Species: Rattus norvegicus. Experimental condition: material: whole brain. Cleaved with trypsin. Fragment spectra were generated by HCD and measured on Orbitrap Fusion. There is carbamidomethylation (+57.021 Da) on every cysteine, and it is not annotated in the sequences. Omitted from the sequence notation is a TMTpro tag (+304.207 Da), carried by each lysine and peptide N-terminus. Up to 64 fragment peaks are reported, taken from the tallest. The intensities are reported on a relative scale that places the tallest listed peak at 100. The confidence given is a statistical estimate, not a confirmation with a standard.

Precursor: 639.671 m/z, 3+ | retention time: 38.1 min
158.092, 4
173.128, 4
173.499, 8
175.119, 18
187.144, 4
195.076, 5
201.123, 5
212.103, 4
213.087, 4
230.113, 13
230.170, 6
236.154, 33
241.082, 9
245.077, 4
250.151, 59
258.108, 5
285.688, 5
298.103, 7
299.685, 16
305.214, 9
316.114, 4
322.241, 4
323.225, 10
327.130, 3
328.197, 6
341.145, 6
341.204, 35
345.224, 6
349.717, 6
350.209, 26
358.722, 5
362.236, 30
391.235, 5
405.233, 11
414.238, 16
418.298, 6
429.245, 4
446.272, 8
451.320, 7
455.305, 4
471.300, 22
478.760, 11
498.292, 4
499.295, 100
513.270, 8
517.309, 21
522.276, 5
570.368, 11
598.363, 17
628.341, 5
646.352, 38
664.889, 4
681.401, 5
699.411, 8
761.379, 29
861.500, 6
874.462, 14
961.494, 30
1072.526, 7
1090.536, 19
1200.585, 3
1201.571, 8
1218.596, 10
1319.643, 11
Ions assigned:
175.119,y1+
345.224,y3+
446.272,y4+
517.309,y5+
646.352,y6+
761.379,y7+
874.462,y8+
961.494,y9+
1090.536,y10+
1218.596,y11+
1319.643,y12+
362.236,b1+
499.295,b2+
250.151,b2++
598.363,b3+
299.685,b3++
699.411,b4+
350.209,b4++
414.238,b5++
478.760,b6++
522.276,b7++
158.092,y1-NH3+
328.197,y3-NH3+
429.245,y4-NH3+
628.341,y6-H2O+
1072.526,y10-H2O+
1200.585,y11-H2O+
1201.571,y11-NH3+
681.401,b4-H2O+
341.204,b4-H2O++
405.233,b5-H2O++
513.270,b7-H2O++
471.300,a2+
570.368,a3+
173.128,internal VT-CO
201.123,internal VT
212.103,internal TQ-H2O
230.113,internal TQ
245.077,internal DE
258.108,internal QE
298.103,internal DEA-H2O
316.114,internal DEA
305.214,intact tag
Peptide call: GHVTQESLDEATGLR 99%
Chemical formula: C74[13C]7H134N22[15N]2O29; Share of listed intensity explained: 82%; Cleavages seen: 13 of 14; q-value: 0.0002; Taxon: Rattus norvegicus